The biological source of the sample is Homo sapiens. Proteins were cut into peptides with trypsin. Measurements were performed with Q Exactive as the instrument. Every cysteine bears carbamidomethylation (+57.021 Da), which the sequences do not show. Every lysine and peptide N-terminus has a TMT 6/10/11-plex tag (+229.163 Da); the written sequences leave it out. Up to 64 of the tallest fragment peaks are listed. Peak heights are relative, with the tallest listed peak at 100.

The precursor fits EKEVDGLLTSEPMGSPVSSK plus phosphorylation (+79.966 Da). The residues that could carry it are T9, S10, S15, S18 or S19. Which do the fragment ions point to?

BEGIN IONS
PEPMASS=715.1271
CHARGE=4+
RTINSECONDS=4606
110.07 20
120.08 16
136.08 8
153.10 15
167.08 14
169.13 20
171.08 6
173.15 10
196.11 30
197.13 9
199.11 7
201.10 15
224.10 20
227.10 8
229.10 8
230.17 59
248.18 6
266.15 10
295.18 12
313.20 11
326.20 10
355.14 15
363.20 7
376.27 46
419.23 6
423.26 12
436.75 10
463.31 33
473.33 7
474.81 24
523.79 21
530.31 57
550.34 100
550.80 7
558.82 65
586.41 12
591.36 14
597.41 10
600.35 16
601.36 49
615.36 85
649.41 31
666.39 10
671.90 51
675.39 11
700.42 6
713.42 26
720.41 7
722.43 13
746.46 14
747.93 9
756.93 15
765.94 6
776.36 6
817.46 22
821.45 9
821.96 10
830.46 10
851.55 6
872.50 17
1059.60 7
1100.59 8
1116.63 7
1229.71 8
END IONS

The site is S15, that is, EKEVDGLLTSEPMGS[+79.9663]PVSSK. Evidence: y3 at 550.34, y4 at 649.41 and y5 at 746.46. Fits S15. Does not fit S18. A modification at S15 accounts for y2 at 463.31, y3 at 550.34 and y4 at 649.41, whereas one at S19 does not. With the modification on S15 there is a fit to b10^2 at 765.94 and b11^2 at 830.46; with it on S10 there is not.

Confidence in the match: near certain
Peaks accounted for:
  169.13 int PV-CO
  197.13 int PV
  199.11 int EP-CO
  201.10 int PM-CO
  227.10 int EP
  229.10 int PM
  230.17 whole tag
  376.27 y1
  423.26 b3^2
  436.75 y7-H3PO4^2
  463.31 y2
  530.31 b5^2
  550.34 y3
  550.80 y9-H3PO4^2
  558.82 b6^2
  615.36 b7^2
  649.41 y4
  671.90 b8^2
  713.42 b9-H2O^2
  722.43 b9^2
  746.46 y5
  756.93 b10-H2O^2
  765.94 b10^2
  821.45 b11-H2O^2
  821.96 b11-H2O^2 iso1
  830.46 b11^2
  872.50 y7-H3PO4
  1059.60 b5
  1100.59 y9-H3PO4
  1116.63 b6
  1229.71 b7